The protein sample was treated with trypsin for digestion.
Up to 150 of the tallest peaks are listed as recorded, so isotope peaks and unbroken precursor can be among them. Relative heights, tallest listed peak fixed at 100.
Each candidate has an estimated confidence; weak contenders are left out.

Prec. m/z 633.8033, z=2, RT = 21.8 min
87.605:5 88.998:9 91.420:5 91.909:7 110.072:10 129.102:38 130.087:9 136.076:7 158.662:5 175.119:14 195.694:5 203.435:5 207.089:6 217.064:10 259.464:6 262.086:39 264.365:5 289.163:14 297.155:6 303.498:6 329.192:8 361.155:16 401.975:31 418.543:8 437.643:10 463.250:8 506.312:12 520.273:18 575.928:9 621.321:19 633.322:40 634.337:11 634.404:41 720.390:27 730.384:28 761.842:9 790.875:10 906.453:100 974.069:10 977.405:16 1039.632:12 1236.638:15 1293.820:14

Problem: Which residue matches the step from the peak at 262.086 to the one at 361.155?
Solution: A residue mass of 99.068, that of valine (V), matches the observed gap of 99.069.

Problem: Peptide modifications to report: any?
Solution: Yes; oxidation on M1.

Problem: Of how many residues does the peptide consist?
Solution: It contains 12 residues.

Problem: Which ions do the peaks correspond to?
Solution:
  463.25 y4
  520.27 y5 +G
  621.32 y6 +T
  720.39 y7 +V
  906.45 y9 +GE
  262.09 b2 +M[+15.9949]N
  361.16 b3 +V
  129.10 y1-H2O
  130.09 y1-NH3
  297.16 b3-CH4SO

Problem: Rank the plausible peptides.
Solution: M[+15.9949]NVGEVTGQSTK
Chance of being right: 0.99

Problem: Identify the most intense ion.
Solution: The signal at m/z 906.453 is annotated y9: the last 9 residues (GEVTGQSTK), charge 1+.

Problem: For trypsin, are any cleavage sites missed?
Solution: No, none.

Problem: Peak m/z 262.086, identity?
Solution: The identity of the m/z 262.086 peak is b2: the first 2 residues (MN), charge 1+.

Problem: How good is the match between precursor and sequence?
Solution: The mass error is -0.1 ppm, as the calculated m/z is 633.8034.